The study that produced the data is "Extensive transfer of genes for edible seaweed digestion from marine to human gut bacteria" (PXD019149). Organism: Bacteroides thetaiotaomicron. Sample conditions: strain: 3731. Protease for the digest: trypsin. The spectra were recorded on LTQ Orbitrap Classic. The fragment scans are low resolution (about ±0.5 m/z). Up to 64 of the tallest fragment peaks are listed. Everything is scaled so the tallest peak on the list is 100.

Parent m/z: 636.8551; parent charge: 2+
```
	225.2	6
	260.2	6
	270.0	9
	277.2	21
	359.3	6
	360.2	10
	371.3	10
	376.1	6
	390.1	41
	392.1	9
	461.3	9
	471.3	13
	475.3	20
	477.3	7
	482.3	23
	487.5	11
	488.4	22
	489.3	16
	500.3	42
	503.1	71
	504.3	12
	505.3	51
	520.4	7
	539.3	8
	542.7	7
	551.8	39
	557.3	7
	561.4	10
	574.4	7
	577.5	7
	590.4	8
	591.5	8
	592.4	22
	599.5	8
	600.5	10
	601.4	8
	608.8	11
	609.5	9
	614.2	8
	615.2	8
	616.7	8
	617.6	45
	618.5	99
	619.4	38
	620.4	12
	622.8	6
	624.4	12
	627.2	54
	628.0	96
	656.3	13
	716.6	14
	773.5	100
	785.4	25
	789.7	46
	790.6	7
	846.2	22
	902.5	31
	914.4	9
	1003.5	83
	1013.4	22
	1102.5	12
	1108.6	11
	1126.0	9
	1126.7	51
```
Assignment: GLVTEGVEEVIK, 0.99
Modified residues: none
Elemental formula: C56H97N13O20
Error: -1.3 ppm
Intensity explained: 49%
Backbone bonds with an ion: 10 of 11
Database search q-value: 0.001
Order taken from the database: G1-L2
Fragment ions:
  260.2 y2
  359.3 y3
  488.4 y4
  617.6 y5
  716.6 y6
  773.5 y7
  902.5 y8
  1003.5 y9
  1102.5 y10
  551.8 y10²⁺
  270.0 b3
  371.3 b4
  500.3 b5
  557.3 b6
  656.3 b7
  785.4 b8
  914.4 b9
  1013.4 b10
  1126.7 b11
  471.3 y4-NH3
  482.3 b5-H2O
  539.3 b6-H2O
  1108.6 b11-H2O
  599.5 y11-H2O²⁺ or y5-H2O
  628.0 parent-H2O²⁺